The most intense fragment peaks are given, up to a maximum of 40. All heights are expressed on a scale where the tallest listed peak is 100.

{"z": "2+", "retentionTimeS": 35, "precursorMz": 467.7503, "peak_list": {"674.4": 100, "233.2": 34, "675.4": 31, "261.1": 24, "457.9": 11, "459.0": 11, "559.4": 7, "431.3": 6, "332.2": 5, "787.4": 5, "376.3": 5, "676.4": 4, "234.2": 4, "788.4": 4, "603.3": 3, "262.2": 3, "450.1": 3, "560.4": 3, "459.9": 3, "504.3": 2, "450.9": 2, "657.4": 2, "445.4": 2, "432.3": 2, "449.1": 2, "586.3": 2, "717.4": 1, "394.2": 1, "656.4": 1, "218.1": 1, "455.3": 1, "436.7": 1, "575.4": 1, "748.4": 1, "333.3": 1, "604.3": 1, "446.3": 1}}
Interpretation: FLDQVNAK
Est. probability: 99%
Mods: none; Chemical formula: C42H67N11O13; Mass error: -6.3 ppm; Share of listed intensity explained: 80%; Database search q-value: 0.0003
Explained peaks:
- 233.2: a_2
- 261.1: b_2
- 332.2: y_3
- 376.3: b_3
- 431.3: y_4
- 432.3: y_4 isotope
- 504.3: b_4
- 559.4: y_5
- 560.4: y_5 isotope
- 603.3: b_5
- 604.3: b_5 isotope
- 674.4: y_6
- 675.4: y_6 isotope
- 717.4: b_6
- 787.4: y_7
- 788.4: b_7

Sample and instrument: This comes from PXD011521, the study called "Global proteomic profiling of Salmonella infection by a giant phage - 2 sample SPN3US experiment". Cells pelleted and boiled in SDS buffer; SDS-PAGE with six gel slices per lane; TCEP reduction, iodoacetamide alkylation, trypsin digestion; label-free HPLC-ESI-MS/MS on an LTQ Orbitrap Velos Pro. Enzymatic digestion was performed using trypsin. Instrument used: LTQ Orbitrap Velos. Expect fragment mass errors of up to 0.5 m/z.